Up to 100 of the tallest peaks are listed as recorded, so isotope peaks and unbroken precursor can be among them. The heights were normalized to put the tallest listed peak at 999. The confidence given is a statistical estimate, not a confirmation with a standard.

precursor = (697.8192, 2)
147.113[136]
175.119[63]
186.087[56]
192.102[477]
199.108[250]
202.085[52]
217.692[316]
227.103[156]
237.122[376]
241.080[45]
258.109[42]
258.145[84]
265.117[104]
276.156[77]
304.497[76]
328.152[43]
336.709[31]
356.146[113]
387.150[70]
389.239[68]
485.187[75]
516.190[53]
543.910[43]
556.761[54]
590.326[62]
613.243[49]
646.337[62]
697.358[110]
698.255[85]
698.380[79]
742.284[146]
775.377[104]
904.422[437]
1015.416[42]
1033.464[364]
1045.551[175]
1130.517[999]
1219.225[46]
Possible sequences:
- YTPEEEQELEK, probability 0.99
Formula: C60H91N13O25
Monoisotopic mass: 1393.6249 Da
Matched intensity: 69%
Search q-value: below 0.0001
Precursor neutral mass: 1393.624 Da
Residues the ladder does not order: Y1-T2, Q7-E8
Labelled peaks: 1130.517 -> y9, 904.422 -> y7, 237.122 -> a2, 1033.464 -> y8, 199.108 -> internal-TP, 227.103 -> internal-PE, 742.284 -> internal-PEEEQE, 147.113 -> y1, 356.146 -> internal-PEE, 775.377 -> y6, 265.117 -> b2, 258.145 -> y2-H2O, 276.156 -> y2, 485.187 -> internal-PEEE, 387.150 -> internal-EEQ, 389.239 -> y3, 646.337 -> y5, 556.761 -> y9-H2O(2+), 516.190 -> internal-EEEQ, 613.243 -> internal-PEEEQ, 328.152 -> internal-TPE, 258.109 -> internal-EQ

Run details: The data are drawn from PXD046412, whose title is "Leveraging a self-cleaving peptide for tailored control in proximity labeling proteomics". The sample under study is from Homo sapiens. Conditions of this sample: material: cells; extract: streptavidin pull-down of biotinylated proteins. Digested with trypsin. Acquisition instrument: Q Exactive HF. Charge deconvolution was applied to those fragments whose charge was readable.